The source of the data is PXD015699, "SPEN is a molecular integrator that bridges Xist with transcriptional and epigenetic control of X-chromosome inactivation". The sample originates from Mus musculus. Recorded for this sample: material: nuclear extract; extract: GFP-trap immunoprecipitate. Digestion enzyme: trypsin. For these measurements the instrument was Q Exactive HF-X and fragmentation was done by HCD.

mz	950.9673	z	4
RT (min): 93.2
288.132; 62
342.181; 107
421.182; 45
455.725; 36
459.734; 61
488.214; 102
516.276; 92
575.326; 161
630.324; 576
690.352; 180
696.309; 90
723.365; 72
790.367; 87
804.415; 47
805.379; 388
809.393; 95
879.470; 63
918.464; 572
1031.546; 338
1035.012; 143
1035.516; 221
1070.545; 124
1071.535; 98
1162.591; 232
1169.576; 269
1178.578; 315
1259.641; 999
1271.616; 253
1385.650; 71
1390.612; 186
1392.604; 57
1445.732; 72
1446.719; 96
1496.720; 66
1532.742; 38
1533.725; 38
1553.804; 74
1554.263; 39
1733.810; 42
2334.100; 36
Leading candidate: HAPDFQITYCVDPLRQAIAESWPMILDDSNARK, probability 99%
Chemical formula: C168H258N46O51S2 | Explained intensity: 90% | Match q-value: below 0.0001 | From protein: L-threonine 3-dehydrogenase, mitochondrial (Tdh, Q8K3F7) | Residues: 310-342 | Observed mass: 3799.840 Da | Residues whose order the peaks leave open: H1-D4, F5-Q6, Y9-D12, P13-I18, S29-K33
Labelled peaks: 1259.641 is y11; 630.324 is y11++; 918.464 is y8; 805.379 is y7; 1031.546 is y9; 1178.578 is b21++; 1169.576 is b21-H2O++; 1271.616 is b22++; 1162.591 is y10; 1035.516 is b18++ isotope; 1390.612 is b12; 690.352 is y6; 575.326 is y5; 1035.012 is b18++; 1070.545 is b19++; 342.181 is internal PMI; 488.214 is internal PDFQ; 809.393 is b7; 516.276 is y9++; 696.309 is b6; 723.365 is y12++; 1445.732 is y12; 1385.650 is b24++; 1496.720 is y26++; 459.734 is y8++; 804.415 is y21+++; 421.182 is b4; 1532.742 is y13; 455.725 is b8++